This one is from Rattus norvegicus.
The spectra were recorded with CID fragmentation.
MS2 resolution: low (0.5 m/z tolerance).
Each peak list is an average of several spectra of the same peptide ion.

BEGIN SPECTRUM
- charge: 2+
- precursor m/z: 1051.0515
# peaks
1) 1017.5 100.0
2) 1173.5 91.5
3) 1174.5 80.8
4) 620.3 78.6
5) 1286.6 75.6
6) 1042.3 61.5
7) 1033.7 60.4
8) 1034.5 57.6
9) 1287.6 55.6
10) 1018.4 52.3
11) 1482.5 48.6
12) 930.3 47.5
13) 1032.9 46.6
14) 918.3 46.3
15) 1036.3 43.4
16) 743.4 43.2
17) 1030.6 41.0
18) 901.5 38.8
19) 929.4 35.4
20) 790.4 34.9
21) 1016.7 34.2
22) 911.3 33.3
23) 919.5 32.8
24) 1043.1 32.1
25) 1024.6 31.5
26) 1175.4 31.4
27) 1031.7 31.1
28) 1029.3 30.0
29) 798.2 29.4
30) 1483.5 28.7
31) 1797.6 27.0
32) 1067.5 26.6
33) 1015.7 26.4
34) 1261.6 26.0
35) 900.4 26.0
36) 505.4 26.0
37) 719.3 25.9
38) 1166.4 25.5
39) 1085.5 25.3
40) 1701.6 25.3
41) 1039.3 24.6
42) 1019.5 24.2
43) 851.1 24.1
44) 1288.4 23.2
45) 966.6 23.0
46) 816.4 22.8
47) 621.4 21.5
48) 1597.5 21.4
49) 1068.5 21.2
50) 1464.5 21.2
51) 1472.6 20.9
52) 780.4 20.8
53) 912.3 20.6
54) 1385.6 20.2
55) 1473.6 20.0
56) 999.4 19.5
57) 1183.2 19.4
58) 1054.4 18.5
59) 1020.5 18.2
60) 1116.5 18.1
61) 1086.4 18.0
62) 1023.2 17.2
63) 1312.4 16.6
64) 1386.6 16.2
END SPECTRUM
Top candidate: GLMVGNGSVLGVVQAVDAETGK, probability 99%
Modifications: none
Molecular formula: C89H153N25O31S
Cleavages seen: 12 of 21
Source protein: Nuclear pore membrane glycoprotein 210 (Nup210, P11654)
Protein's organism: Rattus norvegicus
Residues the ladder does not order: G1-V4, G5-G7, A18-K22
Annotation: 505.4 -> y5; 620.3 -> y6; 719.3 -> y7; 790.4 -> y8; 918.3 -> y9; 1017.5 -> y10; 1116.5 -> y11; 1173.5 -> y12; 1286.6 -> y13; 1385.6 -> y14; 1472.6 -> y15; 851.1 -> y18²⁺; 999.4 -> y10-H2O; 798.2 -> b9-NH3; 1067.5 -> b12-NH3; 1042.3 -> prec-H2O²⁺; 621.4 -> y6 iso1; 1018.4 -> y10 iso1; 1068.5 -> b12-NH3 iso1; 1174.5 -> y12 iso1; 1287.6 -> y13 iso1; 1386.6 -> y14 iso1; 1473.6 -> y15 iso1